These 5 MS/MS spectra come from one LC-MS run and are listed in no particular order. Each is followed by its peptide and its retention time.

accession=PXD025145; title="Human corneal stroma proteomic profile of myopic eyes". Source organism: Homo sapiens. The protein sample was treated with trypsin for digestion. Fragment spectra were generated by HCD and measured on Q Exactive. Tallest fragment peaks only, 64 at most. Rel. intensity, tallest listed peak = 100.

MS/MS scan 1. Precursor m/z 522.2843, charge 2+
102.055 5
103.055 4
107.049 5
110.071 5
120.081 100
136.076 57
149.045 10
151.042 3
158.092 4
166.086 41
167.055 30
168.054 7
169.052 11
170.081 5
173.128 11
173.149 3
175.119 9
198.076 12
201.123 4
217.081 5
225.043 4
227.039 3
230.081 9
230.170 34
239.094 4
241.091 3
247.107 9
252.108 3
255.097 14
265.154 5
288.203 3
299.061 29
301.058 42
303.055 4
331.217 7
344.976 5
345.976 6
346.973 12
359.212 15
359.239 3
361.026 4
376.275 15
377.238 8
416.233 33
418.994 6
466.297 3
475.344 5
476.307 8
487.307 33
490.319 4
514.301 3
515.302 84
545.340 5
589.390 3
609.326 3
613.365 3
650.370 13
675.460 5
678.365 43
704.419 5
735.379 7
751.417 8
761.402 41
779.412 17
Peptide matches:
  (+229.16)-EGVYTVF, 0.98
Fragment ions:
m/z 166.09: y1
m/z 265.15: y2
m/z 359.21: b1
m/z 416.23: b2
m/z 515.30: b3
m/z 678.37: b4
m/z 779.41: b5
m/z 761.40: b5-H2O
m/z 331.22: a1
m/z 487.31: a3
m/z 650.37: a4
m/z 751.42: a5
m/z 173.13: internal TV-CO
m/z 201.12: internal TV
m/z 102.06: imm(E)
m/z 120.08: imm(F)
m/z 136.08: imm(Y)
m/z 230.17: intact tag
RT: 70.8 min

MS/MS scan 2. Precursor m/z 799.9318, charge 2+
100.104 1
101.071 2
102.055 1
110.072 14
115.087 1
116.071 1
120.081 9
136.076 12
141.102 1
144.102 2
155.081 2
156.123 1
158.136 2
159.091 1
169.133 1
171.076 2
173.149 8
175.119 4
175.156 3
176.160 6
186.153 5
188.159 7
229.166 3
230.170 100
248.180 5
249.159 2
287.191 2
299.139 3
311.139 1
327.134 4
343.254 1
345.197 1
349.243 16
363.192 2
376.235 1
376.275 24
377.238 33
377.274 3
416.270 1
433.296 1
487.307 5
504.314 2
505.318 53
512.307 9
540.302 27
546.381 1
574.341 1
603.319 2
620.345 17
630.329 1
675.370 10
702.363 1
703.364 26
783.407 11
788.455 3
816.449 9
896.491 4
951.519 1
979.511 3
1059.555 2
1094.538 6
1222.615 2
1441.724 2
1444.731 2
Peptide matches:
  (+229.16)-FYYIYN(+0.98)EK(+229.16), 0.99
Fragment ions:
m/z 376.28: y1
m/z 505.32: y2
m/z 620.35: y3
m/z 783.41: y4
m/z 896.49: y5
m/z 1059.56: y6
m/z 1222.62: y7
m/z 377.24: b1
m/z 540.30: b2
m/z 703.36: b3
m/z 816.45: b4
m/z 979.51: b5
m/z 1094.54: b6
m/z 487.31: y2-H2O
m/z 603.32: y3-NH3
m/z 349.24: a1
m/z 512.31: a2
m/z 675.37: a3
m/z 788.46: a4
m/z 951.52: a5
m/z 299.14: internal YY-CO
m/z 327.13: internal YY
m/z 102.06: imm(E)
m/z 120.08: imm(F)
m/z 136.08: imm(Y)
m/z 230.17: intact tag
RT: 64.8 min

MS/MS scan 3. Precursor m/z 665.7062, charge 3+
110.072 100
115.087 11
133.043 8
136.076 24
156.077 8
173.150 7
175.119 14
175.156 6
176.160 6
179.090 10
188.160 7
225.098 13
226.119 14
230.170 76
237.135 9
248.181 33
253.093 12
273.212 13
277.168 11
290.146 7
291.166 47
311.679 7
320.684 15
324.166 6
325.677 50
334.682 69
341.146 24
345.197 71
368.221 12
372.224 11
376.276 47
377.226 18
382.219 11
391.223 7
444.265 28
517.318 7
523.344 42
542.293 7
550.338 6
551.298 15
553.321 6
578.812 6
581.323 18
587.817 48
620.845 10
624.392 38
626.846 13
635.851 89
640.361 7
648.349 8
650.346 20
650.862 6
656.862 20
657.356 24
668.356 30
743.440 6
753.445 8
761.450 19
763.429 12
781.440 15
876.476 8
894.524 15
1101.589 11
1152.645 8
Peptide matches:
  (+229.16)-N(+0.98)VHSILPQDHTFK(+229.16), 0.99
Fragment ions:
m/z 376.28: y1
m/z 523.34: y2
m/z 624.39: y3
m/z 761.45: y4
m/z 876.48: y5
m/z 1101.59: y7
m/z 551.30: y7(2+)
m/z 345.20: b1
m/z 444.27: b2
m/z 581.32: b3
m/z 291.17: b3(2+)
m/z 668.36: b4
m/z 334.68: b4(2+)
m/z 781.44: b5
m/z 391.22: b5(2+)
m/z 894.52: b6
m/z 743.44: y4-H2O
m/z 372.22: y4-H2O(2+)
m/z 542.29: y7-H2O(2+)
m/z 650.35: b4-H2O
m/z 325.68: b4-H2O(2+)
m/z 763.43: b5-H2O
m/z 382.22: b5-H2O(2+)
m/z 640.36: a4
m/z 753.45: a5
m/z 225.10: internal HS
m/z 226.12: internal PQ
m/z 237.14: internal VH
m/z 253.09: internal DH
m/z 324.17: internal VHS
m/z 341.15: internal PQD
m/z 110.07: imm(H)
m/z 230.17: intact tag
RT: 47.4 min

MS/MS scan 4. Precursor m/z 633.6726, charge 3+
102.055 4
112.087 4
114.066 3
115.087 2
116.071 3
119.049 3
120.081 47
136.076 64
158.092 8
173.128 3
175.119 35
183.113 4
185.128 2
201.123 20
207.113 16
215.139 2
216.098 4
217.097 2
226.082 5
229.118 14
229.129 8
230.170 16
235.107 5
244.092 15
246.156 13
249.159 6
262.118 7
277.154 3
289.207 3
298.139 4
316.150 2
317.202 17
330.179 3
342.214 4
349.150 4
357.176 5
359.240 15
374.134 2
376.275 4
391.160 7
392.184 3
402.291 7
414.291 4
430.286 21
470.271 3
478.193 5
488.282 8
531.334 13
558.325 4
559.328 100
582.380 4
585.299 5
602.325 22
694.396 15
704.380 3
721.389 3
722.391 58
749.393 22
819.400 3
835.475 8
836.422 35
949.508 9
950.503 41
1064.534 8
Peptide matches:
  (+229.16)-SLEYLDLSFNQ(+0.98)IAR, 0.98
Fragment ions:
m/z 175.12: y1
m/z 246.16: y2
m/z 359.24: y3
m/z 488.28: y4
m/z 602.33: y5
m/z 749.39: y6
m/z 836.42: y7
m/z 949.51: y8
m/z 1064.53: y9
m/z 317.20: b1
m/z 430.29: b2
m/z 559.33: b3
m/z 722.39: b4
m/z 835.48: b5
m/z 950.50: b6
m/z 158.09: y1-NH3
m/z 229.13: y2-NH3
m/z 342.21: y3-NH3
m/z 470.27: y4-H2O
m/z 585.30: y5-NH3
m/z 819.40: y7-NH3
m/z 704.38: b4-H2O
m/z 289.21: a1
m/z 402.29: a2
m/z 531.33: a3
m/z 694.40: a4
m/z 173.13: internal LS-CO
m/z 183.11: internal LS-H2O
m/z 185.13: internal IA
m/z 201.12: internal LS
m/z 207.11: internal SF-CO
m/z 216.10: internal NQ(+0.98)-CO
m/z 217.10: internal SF-H2O
m/z 229.12: internal LD
m/z 235.11: internal SF
m/z 244.09: internal NQ(+0.98)
m/z 249.16: internal YL-CO
m/z 262.12: internal FN
m/z 277.15: internal YL
m/z 298.14: internal DLS-H2O
m/z 316.15: internal DLS
m/z 349.15: internal SFN
m/z 357.18: internal NQ(+0.98)I
m/z 391.16: internal FNQ(+0.98)
m/z 392.18: internal YLD
m/z 478.19: internal SFNQ(+0.98)
m/z 102.06: imm(E)
m/z 112.09: imm(R-NH3)
m/z 120.08: imm(F)
m/z 136.08: imm(Y)
m/z 230.17: intact tag
RT: 80.3 min

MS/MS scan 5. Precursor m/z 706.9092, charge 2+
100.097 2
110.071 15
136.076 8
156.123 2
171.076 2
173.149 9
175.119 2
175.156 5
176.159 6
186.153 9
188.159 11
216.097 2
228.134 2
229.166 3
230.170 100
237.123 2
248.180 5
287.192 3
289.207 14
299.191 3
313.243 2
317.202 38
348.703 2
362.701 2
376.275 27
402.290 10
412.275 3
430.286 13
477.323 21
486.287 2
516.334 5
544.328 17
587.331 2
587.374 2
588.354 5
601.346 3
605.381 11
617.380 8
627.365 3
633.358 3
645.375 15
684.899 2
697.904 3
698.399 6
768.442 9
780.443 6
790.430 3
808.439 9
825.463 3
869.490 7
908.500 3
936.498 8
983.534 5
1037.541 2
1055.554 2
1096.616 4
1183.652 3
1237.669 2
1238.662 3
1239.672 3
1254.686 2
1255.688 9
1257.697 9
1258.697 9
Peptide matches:
  (+229.16)-SLNTYQTK(+229.16), 0.99
Fragment ions:
m/z 376.28: y1
m/z 477.32: y2
m/z 605.38: y3
m/z 768.44: y4
m/z 869.49: y5
m/z 983.53: y6
m/z 1096.62: y7
m/z 317.20: b1
m/z 430.29: b2
m/z 544.33: b3
m/z 645.38: b4
m/z 808.44: b5
m/z 936.50: b6
m/z 1037.54: b7
m/z 587.37: y3-H2O
m/z 588.35: y3-NH3
m/z 412.28: b2-H2O
m/z 627.37: b4-H2O
m/z 790.43: b5-H2O
m/z 289.21: a1
m/z 402.29: a2
m/z 516.33: a3
m/z 617.38: a4
m/z 780.44: a5
m/z 908.50: a6
m/z 697.90: prec-H2O(2+)
m/z 698.40: prec-NH3(2+)
m/z 216.10: internal NT
m/z 228.13: internal LN
m/z 136.08: imm(Y)
m/z 230.17: intact tag
RT: 28.9 min